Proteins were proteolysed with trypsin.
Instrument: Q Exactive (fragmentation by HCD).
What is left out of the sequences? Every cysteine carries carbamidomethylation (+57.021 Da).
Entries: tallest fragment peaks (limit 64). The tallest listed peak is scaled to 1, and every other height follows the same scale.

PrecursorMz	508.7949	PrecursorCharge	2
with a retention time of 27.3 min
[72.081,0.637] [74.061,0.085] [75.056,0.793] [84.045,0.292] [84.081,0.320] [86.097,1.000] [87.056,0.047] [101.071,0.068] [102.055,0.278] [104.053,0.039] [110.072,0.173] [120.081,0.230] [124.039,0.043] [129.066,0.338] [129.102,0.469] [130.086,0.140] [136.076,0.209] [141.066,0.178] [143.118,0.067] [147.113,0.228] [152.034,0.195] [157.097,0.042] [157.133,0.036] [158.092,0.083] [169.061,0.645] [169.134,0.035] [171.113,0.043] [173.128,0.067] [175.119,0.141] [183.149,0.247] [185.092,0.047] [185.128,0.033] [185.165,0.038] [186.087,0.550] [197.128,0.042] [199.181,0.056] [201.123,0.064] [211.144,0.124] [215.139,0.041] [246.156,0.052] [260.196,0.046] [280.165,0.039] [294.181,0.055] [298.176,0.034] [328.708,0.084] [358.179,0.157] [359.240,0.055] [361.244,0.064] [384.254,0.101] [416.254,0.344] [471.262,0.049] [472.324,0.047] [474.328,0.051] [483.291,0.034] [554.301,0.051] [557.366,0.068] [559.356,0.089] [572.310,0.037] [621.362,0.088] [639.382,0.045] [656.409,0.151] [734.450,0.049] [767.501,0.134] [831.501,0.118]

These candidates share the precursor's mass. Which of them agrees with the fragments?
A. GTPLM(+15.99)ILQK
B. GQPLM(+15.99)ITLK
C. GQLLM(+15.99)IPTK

(B)
Totals of matched b and y ions: 1 for A, 9 for B and 4 for C.

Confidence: 0.99
Fragment annotation: imm T = 74.06, imm Q-17 = 84.05, imm K-17 = 84.08, imm L/I = 86.10, imm Q = 101.07, imm M = 104.05, y1-18 = 129.10, y1-17 = 130.09, y1 = 147.11, a2 = 158.09, b2-17 = 169.06, b2 = 186.09, y2 = 260.20, internal-PLM(+15.99) = 358.18, y3 = 361.24, y7-64^2+ = 384.25, y7^2+ = 416.25, internal-PLM(+15.99)I = 471.26, y4 = 474.33, y5-64 = 557.37, internal-PLM(+15.99)IT = 572.31, y5 = 621.36, y6 = 734.45, y7-64 = 767.50, y7 = 831.50
Probably mixed in: KVPLGSGVEPSLIAR (3+), giving y1 = 175.12, y2 = 246.16, y3 = 359.24, y4 = 472.32, y5 = 559.36, b7 = 639.38, y6 = 656.41